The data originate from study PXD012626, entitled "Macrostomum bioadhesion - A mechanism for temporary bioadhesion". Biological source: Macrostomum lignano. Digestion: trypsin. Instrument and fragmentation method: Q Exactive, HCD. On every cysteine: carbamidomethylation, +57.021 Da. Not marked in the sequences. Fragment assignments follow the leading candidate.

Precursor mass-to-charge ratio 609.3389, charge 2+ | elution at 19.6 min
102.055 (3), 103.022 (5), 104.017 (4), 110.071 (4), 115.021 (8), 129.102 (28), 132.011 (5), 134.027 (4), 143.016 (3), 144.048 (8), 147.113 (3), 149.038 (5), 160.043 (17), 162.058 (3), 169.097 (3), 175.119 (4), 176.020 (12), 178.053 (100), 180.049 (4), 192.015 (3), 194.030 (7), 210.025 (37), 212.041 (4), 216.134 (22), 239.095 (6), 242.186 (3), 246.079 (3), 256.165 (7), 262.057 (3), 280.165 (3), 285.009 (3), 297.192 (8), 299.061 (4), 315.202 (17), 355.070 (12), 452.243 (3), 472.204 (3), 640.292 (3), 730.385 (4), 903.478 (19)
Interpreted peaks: y(1)-H2O at 129.102, b(2) at 216.134, y(9) at 903.478, b(3) at 315.202, b(3)-H2O at 297.192, y(1) at 147.113, y(9)^2 at 452.243, immonium E at 102.055
Candidate: SKVPASSESVVK, 90%
PTMs: none | Monoisotopic mass: 1216.6663 Da | Precursor mass error: -2.5 ppm | Share of listed intensity explained: 26% | Observed mass: 1216.663 Da